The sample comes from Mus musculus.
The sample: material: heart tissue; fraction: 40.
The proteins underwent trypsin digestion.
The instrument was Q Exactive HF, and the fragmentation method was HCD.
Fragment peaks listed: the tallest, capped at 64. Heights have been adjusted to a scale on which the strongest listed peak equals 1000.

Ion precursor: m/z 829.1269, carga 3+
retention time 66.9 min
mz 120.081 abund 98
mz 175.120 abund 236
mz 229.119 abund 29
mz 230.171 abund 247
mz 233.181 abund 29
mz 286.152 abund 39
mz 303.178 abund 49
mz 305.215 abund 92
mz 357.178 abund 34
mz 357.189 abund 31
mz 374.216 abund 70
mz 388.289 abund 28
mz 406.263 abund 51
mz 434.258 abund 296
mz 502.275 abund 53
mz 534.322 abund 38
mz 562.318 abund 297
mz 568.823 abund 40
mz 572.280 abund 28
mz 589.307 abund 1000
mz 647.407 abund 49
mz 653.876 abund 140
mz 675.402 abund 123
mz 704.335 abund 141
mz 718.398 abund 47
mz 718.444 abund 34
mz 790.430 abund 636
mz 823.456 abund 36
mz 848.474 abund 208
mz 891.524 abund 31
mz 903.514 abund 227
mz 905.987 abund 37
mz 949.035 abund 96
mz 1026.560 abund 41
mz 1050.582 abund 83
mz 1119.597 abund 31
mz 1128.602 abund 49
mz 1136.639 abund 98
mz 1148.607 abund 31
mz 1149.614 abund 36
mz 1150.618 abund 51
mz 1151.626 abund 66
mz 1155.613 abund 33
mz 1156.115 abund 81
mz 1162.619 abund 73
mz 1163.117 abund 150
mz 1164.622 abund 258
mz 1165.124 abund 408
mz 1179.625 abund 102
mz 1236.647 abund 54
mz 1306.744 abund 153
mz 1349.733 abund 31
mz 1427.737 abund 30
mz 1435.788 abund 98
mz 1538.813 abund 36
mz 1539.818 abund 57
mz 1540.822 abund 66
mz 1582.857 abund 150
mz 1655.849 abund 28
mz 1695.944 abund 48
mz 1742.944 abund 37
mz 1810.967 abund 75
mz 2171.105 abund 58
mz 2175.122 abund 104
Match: [TMTpro]-EQIDIFEGIK[TMTpro]DSQAQR (confidence 99%)
PTMs: a TMTpro tag on the N-terminus and a TMTpro tag on K10 | Chemical formula: C96[13C]14H179N25[15N]4O35 | Intensity explained: 73% | Backbone bonds with an ion: 15 of 15 | Source protein: Succinate--CoA ligase [GDP-forming] subunit beta, mitochondrial (Suclg2, Q9Z2I8) | Position in protein: 192-207 | Species: Mus musculus | Observed mass: 2484.359 Da
Assigned peaks:
120.08  Imm-F
175.12  y_1
229.12  int(ID)
286.15  y_2-NH3
303.18  y_2
305.22  intact tag
357.18  int(QID)
357.19  y_3-NH3
374.22  y_3
406.26  a_1
434.26  b_1
502.28  y_4
534.32  a_2
562.32  b_2
568.82  y_7 2+
572.28  y_5-NH3
589.31  y_5
647.41  a_3
653.88  y_9 2+
675.40  b_3
704.34  y_6
718.40  y_10 2+
718.44  int(GIK[TMTpro]D)
790.43  b_4
823.46  precursor-NH3 3+
848.47  y_12 2+
891.52  b_10 2+
903.51  b_5
905.99  y_13 2+
949.04  b_11 2+
1026.56  y_15 2+
1050.58  b_6
1136.64  y_7
1151.63  a_7
1179.63  b_7
1236.65  b_8
1306.74  y_9
1349.73  b_9
1435.79  y_10
1582.86  y_11
1695.94  y_12
1810.97  y_13